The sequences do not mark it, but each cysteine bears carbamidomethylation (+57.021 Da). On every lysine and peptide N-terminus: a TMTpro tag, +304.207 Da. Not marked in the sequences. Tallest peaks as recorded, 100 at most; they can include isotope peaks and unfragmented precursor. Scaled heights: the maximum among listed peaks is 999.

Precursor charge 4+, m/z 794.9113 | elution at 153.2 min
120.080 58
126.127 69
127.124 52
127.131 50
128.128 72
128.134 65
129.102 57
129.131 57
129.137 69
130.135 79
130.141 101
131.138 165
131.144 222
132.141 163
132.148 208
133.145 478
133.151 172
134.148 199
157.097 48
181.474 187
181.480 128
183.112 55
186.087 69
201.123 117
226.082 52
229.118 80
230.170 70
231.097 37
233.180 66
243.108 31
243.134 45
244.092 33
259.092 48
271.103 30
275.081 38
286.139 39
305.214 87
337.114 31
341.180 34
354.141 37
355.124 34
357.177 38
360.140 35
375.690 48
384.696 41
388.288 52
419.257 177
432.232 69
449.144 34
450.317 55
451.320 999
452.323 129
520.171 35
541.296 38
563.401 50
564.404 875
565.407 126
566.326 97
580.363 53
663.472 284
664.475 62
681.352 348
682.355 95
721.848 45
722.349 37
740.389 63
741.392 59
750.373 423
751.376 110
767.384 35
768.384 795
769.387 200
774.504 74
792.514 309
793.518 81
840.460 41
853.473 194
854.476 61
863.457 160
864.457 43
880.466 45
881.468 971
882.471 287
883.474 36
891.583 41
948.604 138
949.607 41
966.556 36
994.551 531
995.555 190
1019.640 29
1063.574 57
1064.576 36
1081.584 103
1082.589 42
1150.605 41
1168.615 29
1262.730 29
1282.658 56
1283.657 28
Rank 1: NFDSLISSNCTEELENAGVEVLK [99%]
Mods: only the fixed ones
Formula: C124[13C]14H224N30[15N]4O48S
Calculated mass: 3175.6204 Da
Explained intensity: 91%
Source protein: Glutathione reductase, mitochondrial (Gsr, P47791)
Residues: 247-269
Taxon: Mus musculus
Measured neutral mass: 3175.616 Da
Residues whose order the peaks leave open: C10-L14, E15-N16
Marked peaks:
451.320 → y1+ +K
564.404 → y2+ +L
663.472 → y3+ +V
792.514 → y4+ +E
891.583 → y5+ +V
948.604 → y6+ +G
1019.640 → y7+ +A
1262.730 → y9+ +EN
419.257 → b1+ +N
566.326 → b2+ +F
681.352 → b3+ +D
768.384 → b4+ +S
881.468 → b5+ +L
994.551 → b6+ +I
1081.584 → b7+ +S
1168.615 → b8+ +S
1282.658 → b9+ +N
774.504 → y4-H2O+
750.373 → b4-H2O+
863.457 → b5-H2O+
1063.574 → b7-H2O+
1150.605 → b8-H2O+
740.389 → a4+
853.473 → a5+
966.556 → a6+
129.102 → internal-GV-CO
157.097 → internal-GV
183.112 → internal-SL-H2O
186.087 → internal-NA
201.123 → internal-SL
226.082 → internal-EN-H2O
229.118 → internal-VE
231.097 → internal-TE
243.108 → internal-NAG
243.134 → internal-EL
244.092 → internal-EN
259.092 → internal-EE
275.081 → internal-NC
286.139 → internal-GVE
357.177 → internal-LEN
360.140 → internal-TEE
449.144 → internal-SSNC
520.171 → internal-CTEE
120.080 → imm(F)
305.214 → intact tag
126.127 → reporter ion
127.124 → reporter ion
127.131 → reporter ion
128.128 → reporter ion
128.134 → reporter ion
129.131 → reporter ion
129.137 → reporter ion
130.135 → reporter ion
130.141 → reporter ion
131.138 → reporter ion
131.144 → reporter ion
132.141 → reporter ion
132.148 → reporter ion
133.145 → reporter ion
133.151 → reporter ion
134.148 → reporter ion
452.323 → y1+ isotope
565.407 → y2+ isotope
664.475 → y3+ isotope
682.355 → b3+ isotope
741.392 → a4+ isotope
751.376 → b4-H2O+ isotope
769.387 → b4+ isotope
793.518 → y4+ isotope
854.476 → a5+ isotope
864.457 → b5-H2O+ isotope
882.471 → b5+ isotope
883.474 → b5+ 2nd isotope
949.607 → y6+ isotope
995.555 → b6+ isotope
1064.576 → b7-H2O+ isotope
1082.589 → b7+ isotope
1283.657 → b9+ isotope

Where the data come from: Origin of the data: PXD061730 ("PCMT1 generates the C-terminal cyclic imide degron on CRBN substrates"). Organisms in this study: Homo sapiens and Mus musculus. Experimental condition: run type: fraction series; material: hippocampus; tmt channels: wild type and Crbn knockout mice (4 each); fraction: 4. Peptides were produced with trypsin as the protease. The fragmentation method was HCD, and the measurements were made on Orbitrap Eclipse.